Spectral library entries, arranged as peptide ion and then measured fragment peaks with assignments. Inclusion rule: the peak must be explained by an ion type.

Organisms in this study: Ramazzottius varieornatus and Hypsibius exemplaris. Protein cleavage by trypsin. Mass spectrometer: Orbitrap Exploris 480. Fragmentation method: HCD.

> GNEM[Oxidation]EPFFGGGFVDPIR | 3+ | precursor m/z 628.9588
```
172.072 Th, 7 [b2]
175.119 Th, 16 [y1]
177.102 Th, 13 [int(FG-CO)]
187.108 Th, 11 [int(VD-CO)]
205.098 Th, 9 [int(FG)]
215.103 Th, 4 [int(VD)]
217.134 Th, 9 [int(PF-CO)]
245.128 Th, 8 [int(PF)]
259.076 Th, 8 [int(EM[Oxidation]-H2O)]
262.119 Th, 7 [int(FGG)]
277.086 Th, 7 [int(EM[Oxidation])]
284.088 Th, 3 [b3-NH3]
301.114 Th, 5 [b3]
319.141 Th, 6 [int(FGGG)]
367.245 Th, 3 [y3-H2O]
368.231 Th, 9 [y3-NH3]
373.715 Th, 4 [y6(2+)]
385.256 Th, 100 [y3]
392.198 Th, 3 [int(PFF)]
483.255 Th, 4 [y4-NH3]
500.283 Th, 34 [y4]
513.196 Th, 5 [b5-CH4SO]
560.176 Th, 4 [b5-NH3]
577.192 Th, 8 [b5]
599.349 Th, 47 [y5]
654.843 Th, 3 [y12(2+)]
674.244 Th, 5 [b6]
746.425 Th, 12 [y6]
803.453 Th, 14 [y7]
804.282 Th, 6 [b7-NH3]
821.318 Th, 19 [b7]
860.462 Th, 20 [y8]
917.483 Th, 56 [y9]
968.388 Th, 4 [b8]
1064.551 Th, 17 [y10]
1139.451 Th, 4 [b11]
1211.631 Th, 4 [y11]
```
Est. probability: 0.99

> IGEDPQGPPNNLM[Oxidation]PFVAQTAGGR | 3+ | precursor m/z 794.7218
```
171.112 Th, 4 [b2]
175.118 Th, 10 [y1]
217.133 Th, 15 [int(PF-CO)]
226.117 Th, 6 [int(PQ)]
245.128 Th, 11 [int(PF)]
289.158 Th, 4 [y3]
344.197 Th, 6 [int(PFV)]
415.182 Th, 12 [b4]
423.197 Th, 5 [int(PPNN)]
461.245 Th, 8 [y5]
502.267 Th, 12 [y10(2+)]
536.282 Th, 4 [int(PPNNL)]
589.307 Th, 9 [y6]
640.294 Th, 12 [b6]
660.338 Th, 23 [y7]
697.309 Th, 10 [b7]
759.411 Th, 19 [y8]
906.467 Th, 7 [y9]
985.538 Th, 4 [y10-H2O]
1003.535 Th, 100 [y10]
1119.496 Th, 15 [b11]
1150.567 Th, 10 [y11]
1232.593 Th, 5 [b12]
1233.599 Th, 6 [b12 isotope]
```
Est. probability: 0.99

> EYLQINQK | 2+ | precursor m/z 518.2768
```
129.102 Th, 10 [y1-H2O]
130.086 Th, 4 [y1-NH3]
136.076 Th, 31 [immonium Y]
147.113 Th, 11 [y1]
214.155 Th, 5 [int(LQ-CO)]
228.134 Th, 5 [int(IN)]
242.150 Th, 30 [int(LQ)]
243.109 Th, 11 [int(NQ)]
257.161 Th, 8 [y2-H2O]
258.145 Th, 20 [y2-NH3]
265.118 Th, 100 [a2]
275.103 Th, 13 [b2-H2O]
275.171 Th, 13 [y2]
293.113 Th, 33 [b2]
307.170 Th, 2 [y5-NH3(2+)]
356.195 Th, 11 [int(QIN)]
363.710 Th, 5 [y6-NH3(2+)]
388.186 Th, 20 [b3-H2O]
389.215 Th, 58 [y3]
405.214 Th, 8 [int(YLQ)]
406.199 Th, 2 [b3]
469.277 Th, 4 [int(LQIN)]
484.254 Th, 5 [int(QINQ)]
485.274 Th, 9 [y4-NH3]
502.299 Th, 65 [y4]
516.246 Th, 5 [b4-H2O]
534.259 Th, 2 [b4]
613.331 Th, 53 [y5-NH3]
629.330 Th, 2 [b5-H2O]
630.358 Th, 49 [y5]
726.419 Th, 8 [y6-NH3]
743.441 Th, 56 [y6]
906.512 Th, 5 [y7]
```
Est. probability: 0.99

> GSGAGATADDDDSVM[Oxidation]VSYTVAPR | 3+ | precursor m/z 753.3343
```
175.119 Th, 6 [y1]
184.072 Th, 10 [b3-H2O]
202.083 Th, 4 [b3]
219.116 Th, 17 [int(VM[Oxidation]-CO)]
245.125 Th, 8 [a4]
247.111 Th, 13 [int(VM[Oxidation])]
255.109 Th, 3 [b4-H2O]
255.145 Th, 8 [y2-NH3]
265.119 Th, 2 [int(YT)]
272.172 Th, 24 [y2]
273.121 Th, 6 [b4]
312.129 Th, 3 [b5-H2O]
316.131 Th, 5 [int(SVM[Oxidation]-H2O)]
330.140 Th, 2 [b5]
334.142 Th, 9 [int(SVM[Oxidation])]
343.209 Th, 27 [y3]
373.185 Th, 3 [a6]
383.168 Th, 15 [b6-H2O]
401.179 Th, 8 [b6]
433.215 Th, 3 [int(SVM[Oxidation]V)]
442.277 Th, 21 [y4]
484.214 Th, 9 [b7-H2O]
488.267 Th, 4 [y9-CH4SO(2+)]
502.227 Th, 5 [b7]
520.267 Th, 3 [y9(2+)]
543.324 Th, 41 [y5]
555.256 Th, 6 [b8-H2O]
573.264 Th, 3 [b8]
706.388 Th, 43 [y6]
775.417 Th, 5 [y7-H2O]
793.421 Th, 100 [y7]
803.319 Th, 2 [b10]
892.488 Th, 50 [y8]
918.349 Th, 3 [b11]
975.530 Th, 23 [y9-CH4SO]
1015.368 Th, 4 [b12-H2O]
1033.368 Th, 8 [b12]
1039.526 Th, 29 [y9]
1102.392 Th, 26 [b13-H2O]
1120.405 Th, 17 [b13]
1201.455 Th, 11 [b14-H2O]
1219.470 Th, 10 [b14]
1348.508 Th, 3 [b15-H2O]
1366.509 Th, 5 [b15]
```
Est. probability: 0.99

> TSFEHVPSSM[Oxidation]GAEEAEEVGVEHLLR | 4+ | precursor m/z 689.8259
```
201.087 Th, 19 [int(AE)]
241.083 Th, 10 [int(EE-H2O)]
259.092 Th, 19 [int(EE)]
267.109 Th, 5 [int(EH)]
288.204 Th, 12 [y2]
312.120 Th, 11 [int(AEE-H2O)]
330.129 Th, 16 [int(AEE)]
401.288 Th, 11 [y3]
412.243 Th, 13 [y7(2+)]
414.180 Th, 14 [int(FEH)]
459.175 Th, 8 [int(EEAE)]
461.781 Th, 12 [y8(2+)]
513.248 Th, 11 [int(FEHV)]
517.792 Th, 6 [y9-NH3(2+)]
526.302 Th, 7 [y9(2+)]
538.345 Th, 20 [y4]
574.262 Th, 7 [a5]
579.748 Th, 12 [b11-H2O(2+)]
581.815 Th, 9 [y10-H2O(2+)]
590.817 Th, 11 [y10(2+)]
602.258 Th, 18 [b5]
626.334 Th, 15 [y11(2+)]
667.392 Th, 33 [y5]
673.332 Th, 7 [a6]
682.351 Th, 8 [y12-NH3(2+)]
701.328 Th, 50 [b6]
746.872 Th, 9 [y13-NH3(2+)]
755.380 Th, 18 [y13(2+)]
766.459 Th, 9 [y6]
819.401 Th, 25 [y15(2+)]
823.479 Th, 100 [y7]
885.409 Th, 8 [b8]
922.552 Th, 35 [y8]
936.435 Th, 7 [y17(2+)]
954.433 Th, 17 [b9-H2O]
972.431 Th, 9 [b9]
1028.498 Th, 14 [y19(2+)]
1051.591 Th, 31 [y9]
1180.644 Th, 16 [y10]
1247.542 Th, 10 [b12]
1251.667 Th, 11 [y11]
```
Est. probability: 0.99